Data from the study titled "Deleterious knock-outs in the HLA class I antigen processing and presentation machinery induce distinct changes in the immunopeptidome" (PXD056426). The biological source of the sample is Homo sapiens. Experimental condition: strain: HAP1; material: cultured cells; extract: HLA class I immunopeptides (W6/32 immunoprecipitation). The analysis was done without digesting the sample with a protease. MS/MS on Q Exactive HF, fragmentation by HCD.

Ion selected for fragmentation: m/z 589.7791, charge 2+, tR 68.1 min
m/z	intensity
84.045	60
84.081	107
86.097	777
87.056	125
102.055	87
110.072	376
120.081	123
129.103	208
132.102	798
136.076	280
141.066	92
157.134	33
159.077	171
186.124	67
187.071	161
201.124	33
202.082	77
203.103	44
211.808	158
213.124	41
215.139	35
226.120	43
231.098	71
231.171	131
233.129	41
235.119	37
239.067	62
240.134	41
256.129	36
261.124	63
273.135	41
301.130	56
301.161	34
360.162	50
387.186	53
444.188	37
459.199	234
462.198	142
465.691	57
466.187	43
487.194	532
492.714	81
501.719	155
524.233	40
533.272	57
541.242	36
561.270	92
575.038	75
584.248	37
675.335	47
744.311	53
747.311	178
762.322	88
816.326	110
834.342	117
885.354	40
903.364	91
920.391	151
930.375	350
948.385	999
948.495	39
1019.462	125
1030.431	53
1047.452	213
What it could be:
1) GEYHPYSNVL - 99%
Mods: none | Chemical formula: C54H75N13O17 | Monoisotopic mass: 1177.5404 Da | Error: +2.8 ppm | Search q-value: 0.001 | Source protein: Serine/threonine-protein kinase haspin (HASPIN, Q8TF76) | Residues: 734-743 | Observed mass: 1177.544 Da | Order not fixed by the main ion series: Y3-H4
Peak labels:
b8: 948.385
y1: 132.102
Imm-L/I: 86.097
b4: 487.194
Imm-H: 110.072
b8-H2O: 930.375
Imm-Y: 136.076
a4: 459.199
b9: 1047.452
b6: 747.311
a2: 159.077
b2: 187.071
a8: 920.391
internal PYSN: 462.198
y2: 231.171
a9: 1019.462
Imm-N: 87.056
b7: 834.342
b7-H2O: 816.326
y9++: 561.270
Imm-E: 102.055
internal SN: 202.082
internal PY: 261.124
Imm-E-H2O: 84.045
b8-H2O++: 465.691
internal YH: 301.130
b9-NH3: 1030.431
y6-NH3: 675.335
b8-NH3++: 466.187
internal PY-CO: 233.129
internal YH-CO: 273.135
b9++: 524.233
b5: 584.248
internal HP: 235.119